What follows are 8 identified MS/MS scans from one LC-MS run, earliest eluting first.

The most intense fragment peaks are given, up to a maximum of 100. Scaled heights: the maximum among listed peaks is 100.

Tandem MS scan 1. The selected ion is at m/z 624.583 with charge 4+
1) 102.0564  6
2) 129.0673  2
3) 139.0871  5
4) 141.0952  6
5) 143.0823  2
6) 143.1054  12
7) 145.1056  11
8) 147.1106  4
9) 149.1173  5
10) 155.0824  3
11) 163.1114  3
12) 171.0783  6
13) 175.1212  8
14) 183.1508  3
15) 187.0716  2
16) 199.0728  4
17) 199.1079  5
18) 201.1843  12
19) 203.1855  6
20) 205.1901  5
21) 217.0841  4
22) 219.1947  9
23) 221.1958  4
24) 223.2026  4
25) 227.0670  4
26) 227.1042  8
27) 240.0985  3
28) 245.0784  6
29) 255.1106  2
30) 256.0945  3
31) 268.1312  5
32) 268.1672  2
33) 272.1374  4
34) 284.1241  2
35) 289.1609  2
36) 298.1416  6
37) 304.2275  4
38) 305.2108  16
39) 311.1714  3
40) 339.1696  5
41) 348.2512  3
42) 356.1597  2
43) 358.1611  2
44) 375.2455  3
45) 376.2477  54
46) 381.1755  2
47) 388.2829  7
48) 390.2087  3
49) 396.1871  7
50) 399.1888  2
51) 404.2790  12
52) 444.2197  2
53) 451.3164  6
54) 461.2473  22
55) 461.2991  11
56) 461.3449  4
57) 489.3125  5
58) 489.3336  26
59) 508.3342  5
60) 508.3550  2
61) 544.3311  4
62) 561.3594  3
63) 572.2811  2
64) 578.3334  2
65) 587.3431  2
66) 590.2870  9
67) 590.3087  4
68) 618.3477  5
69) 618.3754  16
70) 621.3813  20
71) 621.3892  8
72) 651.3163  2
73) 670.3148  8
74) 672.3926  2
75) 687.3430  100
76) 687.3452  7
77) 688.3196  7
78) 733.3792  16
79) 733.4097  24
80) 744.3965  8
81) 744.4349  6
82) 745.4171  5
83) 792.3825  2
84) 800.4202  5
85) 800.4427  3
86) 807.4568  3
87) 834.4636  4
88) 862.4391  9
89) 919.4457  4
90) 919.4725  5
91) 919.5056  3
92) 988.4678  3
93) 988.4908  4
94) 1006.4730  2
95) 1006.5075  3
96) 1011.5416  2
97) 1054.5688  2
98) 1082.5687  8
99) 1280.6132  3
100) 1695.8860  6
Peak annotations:
175.1212,y1
289.1609,y2
390.2087,y3
461.2473,y4
590.2870,y5
687.3430,y6
800.4202,y7
745.4171,y10 2+
376.2477,b1
489.3336,b2
618.3754,b3
733.4097,b4
862.4391,b5
919.4725,b6
1006.5075,b7
1695.8860,b10
272.1374,y2-NH3
444.2197,y4-NH3
572.2811,y5-H2O
670.3148,y6-NH3
672.3926,y9-NH3 2+
988.4908,b7-H2O
348.2512,a1
461.3449,a2
187.0716,int. EG
199.1079,int. PE-CO
227.0670,int. ED-H2O
227.1042,int. PE
245.0784,int. ED
298.1416,int. PEA
358.1611,int. IED
399.1888,int. PEAT
102.0564,immonium E
305.2108,tag ion
Best hit: (+304.21)-AIEDEGSEQK(+304.21)IPEATNR
Assignment confidence: 99%
Mods: an iTRAQ 8-plex tag on the N-terminus and an iTRAQ 8-plex tag on K10 | Backbone bonds with an ion: 14 of 16 | Organism: Felis catus

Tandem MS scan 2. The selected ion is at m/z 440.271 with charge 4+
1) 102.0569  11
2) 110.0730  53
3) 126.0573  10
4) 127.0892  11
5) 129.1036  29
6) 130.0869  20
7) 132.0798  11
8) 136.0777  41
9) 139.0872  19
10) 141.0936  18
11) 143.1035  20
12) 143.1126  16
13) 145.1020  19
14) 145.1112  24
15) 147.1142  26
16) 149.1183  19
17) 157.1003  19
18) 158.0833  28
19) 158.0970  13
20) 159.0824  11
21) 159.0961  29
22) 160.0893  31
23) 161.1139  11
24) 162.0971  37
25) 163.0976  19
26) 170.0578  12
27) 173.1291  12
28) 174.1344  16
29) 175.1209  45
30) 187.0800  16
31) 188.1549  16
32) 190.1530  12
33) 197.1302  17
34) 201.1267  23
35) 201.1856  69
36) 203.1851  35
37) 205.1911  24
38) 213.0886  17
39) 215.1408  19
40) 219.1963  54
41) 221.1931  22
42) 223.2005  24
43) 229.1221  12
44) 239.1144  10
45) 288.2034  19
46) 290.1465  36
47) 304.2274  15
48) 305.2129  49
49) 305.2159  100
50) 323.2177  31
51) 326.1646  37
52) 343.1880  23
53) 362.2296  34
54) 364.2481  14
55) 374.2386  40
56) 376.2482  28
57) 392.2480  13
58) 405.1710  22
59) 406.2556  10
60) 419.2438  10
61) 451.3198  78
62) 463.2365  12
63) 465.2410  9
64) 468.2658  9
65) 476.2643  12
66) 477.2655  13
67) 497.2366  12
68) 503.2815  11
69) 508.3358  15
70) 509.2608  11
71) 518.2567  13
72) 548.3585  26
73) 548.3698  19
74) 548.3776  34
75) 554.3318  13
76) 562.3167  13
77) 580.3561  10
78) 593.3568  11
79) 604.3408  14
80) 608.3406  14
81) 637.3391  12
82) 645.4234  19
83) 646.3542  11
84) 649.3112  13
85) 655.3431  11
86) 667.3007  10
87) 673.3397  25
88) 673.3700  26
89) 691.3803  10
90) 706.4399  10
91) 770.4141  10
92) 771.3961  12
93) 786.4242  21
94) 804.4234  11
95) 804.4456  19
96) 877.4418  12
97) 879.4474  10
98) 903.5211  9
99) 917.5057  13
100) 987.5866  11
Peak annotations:
451.3198,y1
548.3698,y2
645.4234,y3
323.2177,y3 2+
362.2296,b1
604.3408,b3
691.3803,b4
804.4456,b5
673.3700,b4-H2O
305.2129,tag ion
Best hit: (+304.21)-GNQSLIVPPPK(+304.21)
Assignment confidence: 90%
Mods: an iTRAQ 8-plex tag on the N-terminus and an iTRAQ 8-plex tag on K11 | Backbone bonds with an ion: 7 of 10 | Organism: Felis catus

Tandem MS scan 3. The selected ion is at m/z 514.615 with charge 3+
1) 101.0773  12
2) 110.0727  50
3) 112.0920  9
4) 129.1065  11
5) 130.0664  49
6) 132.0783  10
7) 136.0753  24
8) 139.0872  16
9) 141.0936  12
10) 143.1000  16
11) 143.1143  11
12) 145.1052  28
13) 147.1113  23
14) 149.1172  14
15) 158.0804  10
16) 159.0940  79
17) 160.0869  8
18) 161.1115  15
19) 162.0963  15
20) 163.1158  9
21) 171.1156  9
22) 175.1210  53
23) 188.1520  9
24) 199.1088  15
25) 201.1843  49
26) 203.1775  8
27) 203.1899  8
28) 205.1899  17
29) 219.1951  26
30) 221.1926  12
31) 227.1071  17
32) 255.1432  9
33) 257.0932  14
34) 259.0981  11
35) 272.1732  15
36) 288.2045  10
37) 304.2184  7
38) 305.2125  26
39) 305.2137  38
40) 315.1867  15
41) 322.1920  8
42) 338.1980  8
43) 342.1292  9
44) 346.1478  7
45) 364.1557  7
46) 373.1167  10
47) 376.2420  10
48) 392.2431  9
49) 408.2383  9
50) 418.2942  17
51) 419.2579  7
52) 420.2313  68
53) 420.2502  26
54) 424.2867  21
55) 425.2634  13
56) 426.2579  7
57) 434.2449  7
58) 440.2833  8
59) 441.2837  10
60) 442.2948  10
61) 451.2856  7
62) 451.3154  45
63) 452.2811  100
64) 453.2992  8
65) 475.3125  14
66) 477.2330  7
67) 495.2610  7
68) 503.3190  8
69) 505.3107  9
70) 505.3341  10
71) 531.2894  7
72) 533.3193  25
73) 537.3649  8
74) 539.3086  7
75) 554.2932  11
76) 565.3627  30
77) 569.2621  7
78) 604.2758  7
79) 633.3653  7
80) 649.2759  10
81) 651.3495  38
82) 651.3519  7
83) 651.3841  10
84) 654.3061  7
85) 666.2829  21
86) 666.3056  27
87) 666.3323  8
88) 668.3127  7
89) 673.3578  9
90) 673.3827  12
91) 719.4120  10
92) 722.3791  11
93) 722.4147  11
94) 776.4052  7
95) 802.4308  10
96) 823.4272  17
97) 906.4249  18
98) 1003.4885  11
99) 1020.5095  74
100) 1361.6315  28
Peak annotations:
175.1210,y1
288.2045,y2
425.2634,y3
651.3519,y5
823.4272,y7
420.2313,b1
533.3193,b2
719.4120,b3
408.2383,y3-NH3
802.4308,b4-H2O
392.2431,a1
505.3341,a2
110.0727,immonium H
159.0940,immonium W
305.2125,tag ion
Best hit: (+304.21)-DLWTAPEHLR
Assignment confidence: 99%
Mods: an iTRAQ 8-plex tag on the N-terminus | Backbone bonds with an ion: 7 of 9 | Organism: Felis catus

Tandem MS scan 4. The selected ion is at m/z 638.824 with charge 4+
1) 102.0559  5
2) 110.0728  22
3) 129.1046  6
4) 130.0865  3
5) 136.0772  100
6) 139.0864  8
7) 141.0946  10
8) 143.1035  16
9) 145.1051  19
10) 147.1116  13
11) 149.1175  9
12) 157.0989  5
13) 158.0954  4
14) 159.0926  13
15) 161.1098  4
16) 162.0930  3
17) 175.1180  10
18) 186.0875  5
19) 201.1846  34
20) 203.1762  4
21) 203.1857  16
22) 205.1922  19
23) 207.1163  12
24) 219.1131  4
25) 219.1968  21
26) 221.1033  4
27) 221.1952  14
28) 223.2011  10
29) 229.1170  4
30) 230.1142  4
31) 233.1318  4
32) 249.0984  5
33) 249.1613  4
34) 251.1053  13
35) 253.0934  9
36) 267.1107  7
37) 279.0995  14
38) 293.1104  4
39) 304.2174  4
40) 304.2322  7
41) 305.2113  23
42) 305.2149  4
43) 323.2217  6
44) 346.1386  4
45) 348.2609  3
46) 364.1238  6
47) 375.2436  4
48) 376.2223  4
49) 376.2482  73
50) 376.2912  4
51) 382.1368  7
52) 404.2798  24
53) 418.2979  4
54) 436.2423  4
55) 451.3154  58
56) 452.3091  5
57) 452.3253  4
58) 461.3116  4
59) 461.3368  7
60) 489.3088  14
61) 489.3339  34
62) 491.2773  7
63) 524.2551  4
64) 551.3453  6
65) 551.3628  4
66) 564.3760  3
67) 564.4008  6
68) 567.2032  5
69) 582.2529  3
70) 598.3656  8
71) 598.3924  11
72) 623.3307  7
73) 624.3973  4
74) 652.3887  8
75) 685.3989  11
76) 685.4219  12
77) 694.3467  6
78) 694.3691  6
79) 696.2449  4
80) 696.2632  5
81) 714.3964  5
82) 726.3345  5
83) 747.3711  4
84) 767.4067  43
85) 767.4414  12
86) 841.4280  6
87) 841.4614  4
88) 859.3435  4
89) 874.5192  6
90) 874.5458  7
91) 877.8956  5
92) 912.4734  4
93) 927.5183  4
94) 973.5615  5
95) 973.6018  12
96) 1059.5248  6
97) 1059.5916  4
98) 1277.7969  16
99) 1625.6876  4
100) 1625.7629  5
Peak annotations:
451.3154,y1
598.3924,y2
685.4219,y3
747.3711,y10 2+
376.2482,b1
489.3339,b2
652.3887,b3
1059.5248,b6
1625.7629,b11
877.8956,b12 2+
912.4734,b5-H2O
348.2609,a1
461.3368,a2
624.3973,a3
364.1238,int. EHD-H2O
382.1368,int. EHD
102.0559,immonium E
110.0728,immonium H
136.0772,immonium Y
305.2113,tag ion
Best hit: (+304.21)-ALYDYEGQEHDELSFK(+304.21)
Assignment confidence: 99%
Mods: an iTRAQ 8-plex tag on the N-terminus and an iTRAQ 8-plex tag on K16 | Backbone bonds with an ion: 9 of 15 | Organism: Felis catus

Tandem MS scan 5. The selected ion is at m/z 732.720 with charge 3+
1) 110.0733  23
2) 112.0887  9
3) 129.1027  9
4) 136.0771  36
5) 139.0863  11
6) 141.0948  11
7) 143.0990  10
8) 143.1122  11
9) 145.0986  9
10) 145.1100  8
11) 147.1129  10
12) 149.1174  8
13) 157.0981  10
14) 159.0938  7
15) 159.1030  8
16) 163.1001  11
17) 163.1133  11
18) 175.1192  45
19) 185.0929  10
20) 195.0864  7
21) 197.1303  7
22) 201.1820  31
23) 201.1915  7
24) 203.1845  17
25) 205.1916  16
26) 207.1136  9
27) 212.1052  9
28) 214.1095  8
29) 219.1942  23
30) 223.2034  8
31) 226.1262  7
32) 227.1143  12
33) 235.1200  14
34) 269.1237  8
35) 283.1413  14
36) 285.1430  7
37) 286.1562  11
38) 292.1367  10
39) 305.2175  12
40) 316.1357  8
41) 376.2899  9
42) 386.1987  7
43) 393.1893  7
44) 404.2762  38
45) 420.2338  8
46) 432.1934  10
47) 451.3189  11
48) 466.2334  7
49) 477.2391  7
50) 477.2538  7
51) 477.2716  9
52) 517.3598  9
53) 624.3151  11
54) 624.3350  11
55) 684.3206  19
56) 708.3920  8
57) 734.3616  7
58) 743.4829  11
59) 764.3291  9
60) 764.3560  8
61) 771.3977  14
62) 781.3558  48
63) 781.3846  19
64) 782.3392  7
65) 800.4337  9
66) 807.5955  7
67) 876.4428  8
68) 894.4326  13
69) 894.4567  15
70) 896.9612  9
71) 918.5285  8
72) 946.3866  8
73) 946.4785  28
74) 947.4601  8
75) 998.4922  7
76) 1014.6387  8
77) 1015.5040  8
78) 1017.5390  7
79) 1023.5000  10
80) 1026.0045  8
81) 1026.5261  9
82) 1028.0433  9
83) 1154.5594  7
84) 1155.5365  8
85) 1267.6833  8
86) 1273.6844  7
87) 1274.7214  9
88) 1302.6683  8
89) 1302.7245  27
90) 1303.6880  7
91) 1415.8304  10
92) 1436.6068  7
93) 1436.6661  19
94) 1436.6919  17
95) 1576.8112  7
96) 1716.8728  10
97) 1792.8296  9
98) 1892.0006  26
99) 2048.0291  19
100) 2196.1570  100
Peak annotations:
175.1192,y1
466.2334,y3
684.3206,y5
781.3558,y6
894.4567,y7
1023.5000,y8
1436.6661,y12
896.9612,y15 2+
404.2762,b1
517.3598,b2
1302.7245,b9
708.3920,b10 2+
800.4337,b12 2+
286.1562,y2-NH3
764.3291,y6-NH3
876.4428,y7-H2O
743.4829,b4-NH3
376.2899,a1
1274.7214,a9
2196.1570,p
283.1413,int. PNA
136.0771,immonium Y
Best hit: (+304.21)-VLSRPNAMELPSMYQR
Assignment confidence: 99%
Mods: an iTRAQ 8-plex tag on the N-terminus | Backbone bonds with an ion: 10 of 15 | Organism: Felis catus

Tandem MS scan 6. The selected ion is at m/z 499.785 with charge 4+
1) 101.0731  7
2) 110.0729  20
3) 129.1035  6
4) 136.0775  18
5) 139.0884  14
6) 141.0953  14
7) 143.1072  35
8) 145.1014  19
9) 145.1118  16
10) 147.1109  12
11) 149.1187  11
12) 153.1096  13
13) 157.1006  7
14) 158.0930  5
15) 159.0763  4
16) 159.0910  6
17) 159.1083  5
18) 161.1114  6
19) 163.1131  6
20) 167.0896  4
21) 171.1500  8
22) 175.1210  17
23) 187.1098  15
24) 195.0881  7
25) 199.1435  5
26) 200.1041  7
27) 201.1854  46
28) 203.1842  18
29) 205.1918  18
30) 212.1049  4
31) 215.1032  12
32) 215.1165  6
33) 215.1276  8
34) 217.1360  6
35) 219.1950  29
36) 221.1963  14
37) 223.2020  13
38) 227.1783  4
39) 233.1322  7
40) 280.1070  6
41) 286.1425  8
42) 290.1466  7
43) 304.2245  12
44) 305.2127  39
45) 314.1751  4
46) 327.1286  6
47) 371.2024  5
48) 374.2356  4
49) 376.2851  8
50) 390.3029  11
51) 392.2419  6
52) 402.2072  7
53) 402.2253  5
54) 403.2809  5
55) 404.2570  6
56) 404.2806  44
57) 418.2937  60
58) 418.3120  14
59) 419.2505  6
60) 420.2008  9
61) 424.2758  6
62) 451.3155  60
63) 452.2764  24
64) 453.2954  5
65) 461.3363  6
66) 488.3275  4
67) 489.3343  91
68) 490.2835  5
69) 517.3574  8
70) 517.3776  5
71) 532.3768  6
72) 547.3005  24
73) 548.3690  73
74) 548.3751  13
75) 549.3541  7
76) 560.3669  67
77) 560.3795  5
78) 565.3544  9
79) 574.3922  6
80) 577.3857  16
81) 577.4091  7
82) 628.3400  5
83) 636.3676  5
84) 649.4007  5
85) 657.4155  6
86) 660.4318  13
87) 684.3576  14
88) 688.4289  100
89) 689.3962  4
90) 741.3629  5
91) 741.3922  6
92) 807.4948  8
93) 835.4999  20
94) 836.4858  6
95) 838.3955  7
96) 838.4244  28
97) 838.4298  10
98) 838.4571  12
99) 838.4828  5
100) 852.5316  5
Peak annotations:
175.1210,y1
490.2835,y4
547.3005,y5
684.3576,y6
741.3922,y7
838.4298,y8
404.2806,b1
517.3574,b2
574.3922,b3
158.0930,y1-NH3
402.2072,y3-NH3
657.4155,b4-H2O
376.2851,a1
110.0729,immonium H
305.2127,tag ion
Best hit: (+304.21)-VLGTADVVVPGHGAPFR
Assignment confidence: 90%
Mods: an iTRAQ 8-plex tag on the N-terminus | Backbone bonds with an ion: 9 of 16 | Organism: Felis catus

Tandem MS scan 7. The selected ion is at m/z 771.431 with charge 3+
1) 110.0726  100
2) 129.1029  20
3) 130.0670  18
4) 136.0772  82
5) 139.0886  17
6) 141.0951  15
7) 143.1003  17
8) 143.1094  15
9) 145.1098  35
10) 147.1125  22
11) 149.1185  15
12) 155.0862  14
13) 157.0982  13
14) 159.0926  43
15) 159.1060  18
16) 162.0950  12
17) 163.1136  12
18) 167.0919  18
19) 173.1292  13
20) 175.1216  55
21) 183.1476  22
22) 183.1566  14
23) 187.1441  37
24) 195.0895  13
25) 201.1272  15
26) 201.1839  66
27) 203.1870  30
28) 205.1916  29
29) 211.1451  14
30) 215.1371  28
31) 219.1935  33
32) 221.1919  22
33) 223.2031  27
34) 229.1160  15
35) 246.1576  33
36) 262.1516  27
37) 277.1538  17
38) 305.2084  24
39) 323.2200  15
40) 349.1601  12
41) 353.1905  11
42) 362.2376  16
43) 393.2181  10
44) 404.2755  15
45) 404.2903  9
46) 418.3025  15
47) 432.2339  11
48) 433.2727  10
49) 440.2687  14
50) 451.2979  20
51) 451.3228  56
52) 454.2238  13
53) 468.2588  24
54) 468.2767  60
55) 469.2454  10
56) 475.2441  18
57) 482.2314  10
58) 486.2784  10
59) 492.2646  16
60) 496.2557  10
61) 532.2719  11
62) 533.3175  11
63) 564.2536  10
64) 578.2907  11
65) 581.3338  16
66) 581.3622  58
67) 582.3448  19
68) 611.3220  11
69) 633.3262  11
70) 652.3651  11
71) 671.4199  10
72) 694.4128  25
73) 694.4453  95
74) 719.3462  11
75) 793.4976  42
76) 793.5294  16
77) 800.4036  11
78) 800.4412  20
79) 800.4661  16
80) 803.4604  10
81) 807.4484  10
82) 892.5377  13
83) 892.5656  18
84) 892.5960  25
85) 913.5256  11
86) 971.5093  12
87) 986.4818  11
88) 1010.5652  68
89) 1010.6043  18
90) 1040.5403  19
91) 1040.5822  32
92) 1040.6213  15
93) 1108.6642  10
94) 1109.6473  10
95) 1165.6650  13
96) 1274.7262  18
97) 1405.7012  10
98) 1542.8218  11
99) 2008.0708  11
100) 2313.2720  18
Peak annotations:
451.3228,y1
800.4412,y4
913.5256,y5
1010.5652,y6
468.2767,b1
581.3622,b2
694.4453,b3
793.4976,b4
892.5960,b5
1108.6642,b7
1165.6650,b8
110.0726,immonium H
136.0772,immonium Y
Best hit: (+304.21)-YLIVVTDGHPLEGYK(+304.21)
Assignment confidence: 90%
Mods: an iTRAQ 8-plex tag on the N-terminus and an iTRAQ 8-plex tag on K15 | Backbone bonds with an ion: 11 of 14 | Organism: Felis catus

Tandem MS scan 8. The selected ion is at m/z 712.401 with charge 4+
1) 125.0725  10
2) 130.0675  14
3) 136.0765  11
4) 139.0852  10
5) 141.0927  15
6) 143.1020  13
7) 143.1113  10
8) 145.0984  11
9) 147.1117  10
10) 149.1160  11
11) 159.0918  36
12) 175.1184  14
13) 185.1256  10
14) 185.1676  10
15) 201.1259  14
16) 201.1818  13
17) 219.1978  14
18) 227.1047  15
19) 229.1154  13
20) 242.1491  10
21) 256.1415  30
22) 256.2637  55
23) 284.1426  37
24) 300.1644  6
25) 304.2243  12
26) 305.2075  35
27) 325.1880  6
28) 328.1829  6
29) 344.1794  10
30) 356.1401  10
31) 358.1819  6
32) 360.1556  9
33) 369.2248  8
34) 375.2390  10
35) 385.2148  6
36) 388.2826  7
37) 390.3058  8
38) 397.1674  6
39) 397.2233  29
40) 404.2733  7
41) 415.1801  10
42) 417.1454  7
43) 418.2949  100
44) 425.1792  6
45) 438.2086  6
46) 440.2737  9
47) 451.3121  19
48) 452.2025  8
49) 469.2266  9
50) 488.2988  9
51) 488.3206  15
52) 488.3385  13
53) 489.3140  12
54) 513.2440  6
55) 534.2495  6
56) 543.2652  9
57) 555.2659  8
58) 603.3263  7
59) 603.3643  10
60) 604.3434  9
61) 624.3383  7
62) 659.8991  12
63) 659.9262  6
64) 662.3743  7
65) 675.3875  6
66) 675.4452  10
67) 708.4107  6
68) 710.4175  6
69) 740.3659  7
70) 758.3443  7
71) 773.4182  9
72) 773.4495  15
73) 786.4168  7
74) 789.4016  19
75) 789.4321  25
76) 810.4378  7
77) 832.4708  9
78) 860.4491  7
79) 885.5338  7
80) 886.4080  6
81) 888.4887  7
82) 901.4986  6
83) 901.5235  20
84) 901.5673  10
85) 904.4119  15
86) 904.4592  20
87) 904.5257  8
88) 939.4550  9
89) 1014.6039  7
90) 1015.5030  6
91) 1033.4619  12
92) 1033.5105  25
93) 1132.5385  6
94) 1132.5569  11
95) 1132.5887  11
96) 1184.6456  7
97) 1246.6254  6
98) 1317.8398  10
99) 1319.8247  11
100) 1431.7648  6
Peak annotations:
175.1184,y1
375.2390,y3
488.3206,y4
789.4321,y6
904.4592,y7
1033.5105,y8
1132.5569,y9
1431.7648,y11
810.4378,y17 3+
418.2949,b1
773.4495,b4
659.9262,b6 2+
1015.5030,y8-H2O
390.3058,a1
397.2233,int. PWL
417.1454,int. DWD
740.3659,int. PWLVED
159.0918,immonium W
Best hit: (+304.21)-IPEELK(+304.21)PWLVEDWDLVTR
Assignment confidence: 99%
Mods: an iTRAQ 8-plex tag on the N-terminus and an iTRAQ 8-plex tag on K6 | Backbone bonds with an ion: 11 of 17 | Organism: Felis catus

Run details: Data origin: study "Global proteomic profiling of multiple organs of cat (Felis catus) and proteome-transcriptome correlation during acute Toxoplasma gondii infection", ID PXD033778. The sample originates from Felis catus. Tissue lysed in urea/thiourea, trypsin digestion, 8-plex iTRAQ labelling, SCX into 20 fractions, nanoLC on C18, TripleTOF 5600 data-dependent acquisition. The proteins underwent trypsin digestion. MS/MS acquired on TripleTOF 5600.